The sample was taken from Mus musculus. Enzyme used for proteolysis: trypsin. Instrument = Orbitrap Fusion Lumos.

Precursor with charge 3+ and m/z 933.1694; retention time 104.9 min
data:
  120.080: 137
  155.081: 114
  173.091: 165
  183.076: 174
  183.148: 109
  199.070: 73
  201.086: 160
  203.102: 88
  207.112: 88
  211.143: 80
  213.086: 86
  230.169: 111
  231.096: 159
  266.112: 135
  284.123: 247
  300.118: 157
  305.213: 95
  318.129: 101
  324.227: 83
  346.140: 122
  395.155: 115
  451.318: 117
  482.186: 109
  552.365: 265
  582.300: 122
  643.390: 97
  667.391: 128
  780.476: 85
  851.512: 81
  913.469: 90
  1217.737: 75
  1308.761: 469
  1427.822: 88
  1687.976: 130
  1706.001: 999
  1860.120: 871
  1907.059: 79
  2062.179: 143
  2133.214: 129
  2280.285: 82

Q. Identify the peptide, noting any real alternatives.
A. EATESFASDPILYRPVAVALDTK[TMTpro]
Confidence: high, 99%

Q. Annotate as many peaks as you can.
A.
- imm. F, 120.080
- a2, 173.091
- b2-18, 183.076
- PI-28 internal, 183.148
- b2, 201.086
- TE-28 internal, 203.102
- PI internal, 211.143
- DP internal, 213.086
- TE internal, 231.096
- b3-18, 284.123
- SDP internal, 300.118
- tag ion, 305.213
- TES internal, 318.129
- PIL internal, 324.227
- y1, 451.318
- y2, 552.365
- PILYR internal, 643.390
- y3, 667.391
- y4, 780.476
- y5, 851.512
- y9, 1217.737
- y14, 1860.120
- y16, 2062.179
- y17, 2133.214
- y18, 2280.285

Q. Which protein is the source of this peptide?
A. Pyruvate kinase PKM (Pkm, P52480), residues 93 to 115.